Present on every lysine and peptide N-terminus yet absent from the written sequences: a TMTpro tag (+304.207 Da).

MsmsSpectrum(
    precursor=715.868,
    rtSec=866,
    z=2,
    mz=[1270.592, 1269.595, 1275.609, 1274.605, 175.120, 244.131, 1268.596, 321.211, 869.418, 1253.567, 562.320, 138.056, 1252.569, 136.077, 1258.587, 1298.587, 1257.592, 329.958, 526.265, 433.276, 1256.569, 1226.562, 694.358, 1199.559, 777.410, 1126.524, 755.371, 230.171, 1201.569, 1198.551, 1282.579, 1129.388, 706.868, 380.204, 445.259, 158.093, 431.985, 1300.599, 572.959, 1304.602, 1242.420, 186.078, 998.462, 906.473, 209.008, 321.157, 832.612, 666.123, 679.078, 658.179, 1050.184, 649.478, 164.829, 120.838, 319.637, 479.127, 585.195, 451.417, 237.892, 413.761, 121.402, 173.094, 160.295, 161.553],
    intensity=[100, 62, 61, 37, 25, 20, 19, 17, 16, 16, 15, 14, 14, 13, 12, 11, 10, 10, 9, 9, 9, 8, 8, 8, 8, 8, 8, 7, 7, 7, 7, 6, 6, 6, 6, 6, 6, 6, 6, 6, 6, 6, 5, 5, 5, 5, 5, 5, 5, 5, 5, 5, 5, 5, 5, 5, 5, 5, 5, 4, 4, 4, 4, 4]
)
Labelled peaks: 136.077 is Y immonium, 158.093 is y1-NH3, 175.120 is y1, 321.157 is y2-NH3, 433.276 is b1, 526.265 is y4, 562.320 is b2, 706.868 is p-H2O++, 755.371 is y6, 777.410 is b4, 869.418 is y7, 998.462 is y8
Match: QENTQSTYR
Probability correct: 99%
Could also be: none in contention
Modified residues: only the fixed ones; Molecular formula: C53[13C]7H96N16[15N]2O22; Calculated monoisotopic mass: 1429.7122 Da; Intensity explained: 17%; Backbone bonds with an ion: 6 of 8; Source protein: Teneurin-1 (Tenm1, Q9WTS4); Protein's organism: Mus musculus; Stretches of unproven order: S6-Y8

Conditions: Sample species: Mus musculus. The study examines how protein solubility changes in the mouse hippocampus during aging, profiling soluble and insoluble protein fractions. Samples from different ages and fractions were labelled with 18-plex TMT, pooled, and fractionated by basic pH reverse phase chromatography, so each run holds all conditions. The sample: run type: fraction series; material: hippocampus; fraction: 20. The protease here was trypsin. The spectra come from Orbitrap Exploris 480, and fragmentation was by HCD.